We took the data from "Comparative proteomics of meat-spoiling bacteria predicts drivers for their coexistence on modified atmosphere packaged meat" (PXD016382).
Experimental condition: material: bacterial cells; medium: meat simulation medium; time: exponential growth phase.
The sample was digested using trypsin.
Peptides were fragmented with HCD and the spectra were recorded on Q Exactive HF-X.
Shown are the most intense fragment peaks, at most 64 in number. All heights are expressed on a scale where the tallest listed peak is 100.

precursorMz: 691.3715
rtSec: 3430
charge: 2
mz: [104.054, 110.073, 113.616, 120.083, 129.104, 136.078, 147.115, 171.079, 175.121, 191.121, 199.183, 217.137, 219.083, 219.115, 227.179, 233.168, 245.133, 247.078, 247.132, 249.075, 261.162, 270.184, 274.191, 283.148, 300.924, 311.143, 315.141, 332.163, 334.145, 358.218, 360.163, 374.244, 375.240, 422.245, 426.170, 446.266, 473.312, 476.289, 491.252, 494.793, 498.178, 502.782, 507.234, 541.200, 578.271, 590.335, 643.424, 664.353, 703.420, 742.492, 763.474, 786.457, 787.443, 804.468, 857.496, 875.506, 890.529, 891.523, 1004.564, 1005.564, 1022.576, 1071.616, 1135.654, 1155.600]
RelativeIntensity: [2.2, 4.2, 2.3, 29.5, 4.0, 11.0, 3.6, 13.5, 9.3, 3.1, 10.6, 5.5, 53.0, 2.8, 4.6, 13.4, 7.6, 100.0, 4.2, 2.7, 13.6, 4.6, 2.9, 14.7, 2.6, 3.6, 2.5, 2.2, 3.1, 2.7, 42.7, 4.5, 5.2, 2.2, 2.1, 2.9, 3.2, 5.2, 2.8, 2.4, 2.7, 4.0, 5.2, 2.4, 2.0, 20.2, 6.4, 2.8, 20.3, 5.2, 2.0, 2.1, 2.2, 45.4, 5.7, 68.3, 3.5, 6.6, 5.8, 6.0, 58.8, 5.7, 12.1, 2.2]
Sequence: DMLFATLNTTVR
Certainty: very high
Monoisotopic mass: 1380.7071 Da | Error: +15.4 ppm | Share of listed intensity explained: 77% | Measured neutral mass: 1380.728 Da | Order not shown by the fragments: D1-M2
Peak assignments: b2 at 247.08; y8 at 875.51; y9 at 1022.58; a2 at 219.08; y7 at 804.47; b3 at 360.16; imm(F) at 120.08; y6 at 703.42; y5 at 590.34; int(LF) at 261.16; int(LF-28) at 233.17; y10 at 1135.65; y1 at 175.12; int(ML) at 245.13; y9-18+i at 1005.56; y9-18 at 1004.56; y8-18 at 857.50; b4 at 507.23; y3 at 375.24; y4 at 476.29; y9-18^2 at 502.78; int(FA-28) at 191.12; y2 at 274.19; int(FA) at 219.12; y7-17 at 787.44; imm(M) at 104.05; y7-18 at 786.46; b5 at 578.27